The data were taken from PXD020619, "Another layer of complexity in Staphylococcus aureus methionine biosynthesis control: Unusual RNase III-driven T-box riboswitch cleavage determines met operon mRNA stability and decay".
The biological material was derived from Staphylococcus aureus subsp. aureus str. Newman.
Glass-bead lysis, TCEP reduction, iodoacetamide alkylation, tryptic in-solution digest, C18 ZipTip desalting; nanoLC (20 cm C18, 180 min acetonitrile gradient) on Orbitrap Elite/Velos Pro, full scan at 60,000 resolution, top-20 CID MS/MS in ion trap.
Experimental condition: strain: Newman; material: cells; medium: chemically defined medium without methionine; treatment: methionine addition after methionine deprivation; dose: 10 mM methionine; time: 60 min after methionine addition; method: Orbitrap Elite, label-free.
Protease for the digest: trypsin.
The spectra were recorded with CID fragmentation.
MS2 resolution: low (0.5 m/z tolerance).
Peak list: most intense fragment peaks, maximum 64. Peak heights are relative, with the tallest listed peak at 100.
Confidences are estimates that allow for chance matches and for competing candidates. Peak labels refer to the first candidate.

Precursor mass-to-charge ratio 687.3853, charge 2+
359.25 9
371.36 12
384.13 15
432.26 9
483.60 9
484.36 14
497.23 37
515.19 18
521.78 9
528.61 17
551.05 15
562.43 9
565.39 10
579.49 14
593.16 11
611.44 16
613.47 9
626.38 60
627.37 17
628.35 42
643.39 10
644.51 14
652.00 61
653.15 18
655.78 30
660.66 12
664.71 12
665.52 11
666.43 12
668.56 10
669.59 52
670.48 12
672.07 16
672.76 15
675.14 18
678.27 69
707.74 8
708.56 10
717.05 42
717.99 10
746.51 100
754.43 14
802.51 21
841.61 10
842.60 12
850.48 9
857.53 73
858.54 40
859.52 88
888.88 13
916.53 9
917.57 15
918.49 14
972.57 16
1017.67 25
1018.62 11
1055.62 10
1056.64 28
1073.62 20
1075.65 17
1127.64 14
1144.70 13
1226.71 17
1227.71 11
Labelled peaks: 562.43 is y5; 746.51 is y7 +PS; 859.52 is y8 +I; 972.57 is y9 +I; 1073.62 is y10 +T; 1144.70 is y11 +A; 515.19 is b5; 628.35 is b6 +I; 1055.62 is y10-H2O; 1056.64 is y10-NH3; 1127.64 is y11-NH3; 384.13 is b4-H2O; 497.23 is b5-H2O; 678.27 is precursor-H2O^2+
Peptide: [Carbamidomethyl]-ATATIIPSSINTK
Confidence: uncertain